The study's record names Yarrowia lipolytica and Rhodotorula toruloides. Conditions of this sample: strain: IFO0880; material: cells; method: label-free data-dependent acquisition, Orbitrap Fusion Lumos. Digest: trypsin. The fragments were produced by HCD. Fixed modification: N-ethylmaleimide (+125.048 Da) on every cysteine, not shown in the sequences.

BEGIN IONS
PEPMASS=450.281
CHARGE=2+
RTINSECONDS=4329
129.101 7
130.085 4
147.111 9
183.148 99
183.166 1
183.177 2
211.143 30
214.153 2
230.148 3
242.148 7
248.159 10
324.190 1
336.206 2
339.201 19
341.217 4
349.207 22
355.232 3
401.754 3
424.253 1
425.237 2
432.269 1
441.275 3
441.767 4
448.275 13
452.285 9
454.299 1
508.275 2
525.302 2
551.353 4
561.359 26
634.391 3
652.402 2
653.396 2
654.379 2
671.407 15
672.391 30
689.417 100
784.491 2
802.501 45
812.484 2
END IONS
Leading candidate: PIQLVTTK
Estimated confidence: 99%
Modifications: none
Elemental formula: C41H74N10O12
Theoretical neutral mass: 898.5488 Da
Share of listed intensity explained: 96%
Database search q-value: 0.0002
Observed mass: 898.547 Da
Order not fixed by the main ion series: none
Peaks accounted for: 147.11 y1; 248.16 y2; 349.21 y3; 448.28 y4; 561.36 y5; 689.42 y6; 802.50 y7; 401.75 y7^2; 211.14 b2; 339.20 b3; 452.29 b4; 551.35 b5; 652.40 b6; 129.10 y1-H2O; 130.09 y1-NH3; 230.15 y2-H2O; 671.41 y6-H2O; 672.39 y6-NH3; 336.21 y6-H2O^2; 784.49 y7-H2O; 634.39 b6-H2O; 183.15 a2; 441.28 precursor-H2O^2; 441.77 precursor-NH3^2; 214.15 IQ-CO internal; 242.15 IQ internal; 341.22 QLV internal; 355.23 IQL internal; 454.30 IQLV internal